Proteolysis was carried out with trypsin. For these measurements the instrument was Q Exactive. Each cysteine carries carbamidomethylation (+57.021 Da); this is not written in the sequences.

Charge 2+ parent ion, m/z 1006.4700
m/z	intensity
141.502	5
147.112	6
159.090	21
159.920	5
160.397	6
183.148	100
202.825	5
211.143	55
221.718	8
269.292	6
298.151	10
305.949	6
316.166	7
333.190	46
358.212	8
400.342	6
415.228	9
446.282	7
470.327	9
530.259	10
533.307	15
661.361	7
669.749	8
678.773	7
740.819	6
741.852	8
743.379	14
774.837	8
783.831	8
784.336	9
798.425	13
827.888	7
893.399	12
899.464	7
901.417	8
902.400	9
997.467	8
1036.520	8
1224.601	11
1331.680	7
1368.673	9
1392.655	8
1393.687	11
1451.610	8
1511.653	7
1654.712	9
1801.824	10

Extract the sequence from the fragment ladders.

From precursor m/z 1006.4700 and charge 2+, the neutral mass comes to 2010.925 Da.

y ladder, starting at 19.018 for water plus a proton, read from the C-terminus:
y1 147.112: +128.094 = K
y2 333.190: +186.078 = W
y3 446.282: +113.092 = L/I
y4 533.307: +87.025 = S
y5 661.361: +128.054 = Q
y6 798.425: +137.064 = H
y7 899.464: +101.039 = T
y8 1036.520: +137.056 = H
y10 1224.601: +188.081 = maybe G + M, or S + T; order not shown
y12 1368.673: +144.072 = maybe G + S; order not shown
y? 1801.824: +433.151 = an open gap
From the final y ion to the full peptide (MH+): 210.11 = an open gap

b ladder (N-terminus first), start = proton (1.007):
b2 211.143: +210.136 = maybe L/I + P; order not shown
b3 358.212: +147.069 = F
b4 415.228: +57.016 = G
b5 530.259: +115.031 = D

Across the two ladders, b 530.259 to the complement of y 1368.673: 114.01 = N

What the steps support is <210.136>FGDN<144.072><188.081>HTHQSLWK; they leave the rest open. L is written for L/I.

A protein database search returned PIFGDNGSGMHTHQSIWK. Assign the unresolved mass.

210.136 = PI (calculated 210.137)
144.072 = GS (calculated 144.053)
188.081 = GM (calculated 188.062)
Calculated mass 2010.937 Da; observed 2010.925 Da.

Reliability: near certain
Annotation: 147.112: y1 | 159.090: imm W | 183.148: a2 | 211.143: b2 | 316.166: y2-NH3 | 333.190: y2 | 358.212: b3 | 415.228: b4 | 446.282: y3 | 530.259: b5 | 533.307: y4 | 661.361: y5 | 741.852: y13++ | 774.837: b15-H2O++ | 783.831: b15++ | 784.336: b15++ M+1 | 798.425: y6 | 827.888: y15++ | 899.464: y7 | 901.417: y16++ | 997.467: parent-H2O++ | 1036.520: y8 | 1224.601: y10 | 1368.673: y12 | 1654.712: y15 | 1801.824: y16